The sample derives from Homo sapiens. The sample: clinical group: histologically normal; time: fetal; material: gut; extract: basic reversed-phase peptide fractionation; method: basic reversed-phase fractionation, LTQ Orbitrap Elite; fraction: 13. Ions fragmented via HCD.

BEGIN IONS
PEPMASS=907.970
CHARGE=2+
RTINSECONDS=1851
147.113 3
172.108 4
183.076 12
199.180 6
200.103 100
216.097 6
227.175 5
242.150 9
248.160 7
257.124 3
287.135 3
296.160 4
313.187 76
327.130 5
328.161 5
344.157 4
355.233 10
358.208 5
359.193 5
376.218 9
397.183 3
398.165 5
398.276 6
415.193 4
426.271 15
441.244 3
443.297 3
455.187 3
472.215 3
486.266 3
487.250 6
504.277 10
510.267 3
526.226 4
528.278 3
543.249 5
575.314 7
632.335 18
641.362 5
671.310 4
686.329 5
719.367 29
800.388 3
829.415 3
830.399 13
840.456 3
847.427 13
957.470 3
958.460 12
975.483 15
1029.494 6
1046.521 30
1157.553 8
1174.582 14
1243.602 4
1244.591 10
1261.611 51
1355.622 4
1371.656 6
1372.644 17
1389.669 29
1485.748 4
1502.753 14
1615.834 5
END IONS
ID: AQLLQSQAQQSGAQQTK
Certainty: almost certain, 99%
Other contenders: nothing close
Elemental formula: C74H127N25O28; Cleavages seen: 15 of 16; From protein: Septin-11 (SEPTIN11, Q9NVA2); Protein's organism: Homo sapiens; Observed mass: 1813.925 Da
Assignments: 200.103 b2, 313.187 b3, 1261.611 y12, 1046.521 y10, 719.367 y7, 1389.669 y13, 632.335 y6, 1372.644 y13-NH3, 975.483 y9, 426.271 b4, 1502.753 y14, 1174.582 y11, 847.427 y8, 830.399 y8-NH3, 183.076 b2-NH3, 958.460 y9-NH3, 355.233 QLL internal, 1244.591 y12-NH3, 504.277 y4, 242.150 QL internal, 376.218 y3, 1157.553 y11-NH3, 248.160 y2, 575.314 y5, 487.250 y4-NH3, 216.097 QS internal, 1371.656 y13-H2O, 199.180 LL-CO internal, 1029.494 y10-NH3, 398.276 a4, 227.175 LL internal, 1615.834 y15, 359.193 y3-NH3, 686.329 y13-H2O 2+, 358.208 y3-H2O, 641.362 b6, 328.161 QAQ internal, 415.193 QSQA internal, 296.160 b3-NH3, 1243.602 y12-H2O, 344.157 QSQ internal, 172.108 a2, 486.266 y4-H2O, 257.124 QQ internal, 829.415 y8-H2O, 147.113 y1, 840.456 b8, 957.470 y9-H2O, 287.135 SQA internal